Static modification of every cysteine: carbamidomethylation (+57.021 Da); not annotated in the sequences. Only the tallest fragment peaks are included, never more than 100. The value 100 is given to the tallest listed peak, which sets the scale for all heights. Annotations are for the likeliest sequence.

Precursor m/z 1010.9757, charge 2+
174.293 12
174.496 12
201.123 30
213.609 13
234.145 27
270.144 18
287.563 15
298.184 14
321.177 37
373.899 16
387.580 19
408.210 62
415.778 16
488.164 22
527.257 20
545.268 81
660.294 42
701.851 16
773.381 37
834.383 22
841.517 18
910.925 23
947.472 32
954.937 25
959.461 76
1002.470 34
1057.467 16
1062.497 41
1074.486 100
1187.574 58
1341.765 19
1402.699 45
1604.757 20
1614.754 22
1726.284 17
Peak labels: 201.123 -> b2; 234.145 -> y2; 270.144 -> b3-H2O; 321.177 -> y3; 408.210 -> y4; 527.257 -> y5-H2O; 545.268 -> y5; 660.294 -> y6; 701.851 -> y12²⁺; 773.381 -> y7; 834.383 -> b8; 910.925 -> y16²⁺; 947.472 -> b9; 959.461 -> y8; 1002.470 -> parent-NH3²⁺; 1057.467 -> y9-NH3; 1062.497 -> b10; 1074.486 -> y9; 1187.574 -> y10; 1402.699 -> y12; 1604.757 -> y14
Shortlist:
* ISSESDSKIDWLDHSSSK: 0.99
Formula: C85H133N23O34; Backbone bonds with an ion: 12 of 17; Protein match: Hypothetical lipoprotein (Fjoh_1394, A5FK45); Neutral mass: 2019.937 Da; Order not fixed by the main ion series: I1-S2, S3-E4, S5-D6, S7-K8, S17-K18

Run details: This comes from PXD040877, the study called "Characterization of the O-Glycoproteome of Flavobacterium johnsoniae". Taxon: Flavobacterium johnsoniae UW101. Conditions of this sample: strain: UW101; extract: SDS-PAGE gel bands, trypsin digest. The peptides result from digestion with trypsin. The mass spectrometer was Orbitrap Fusion Lumos.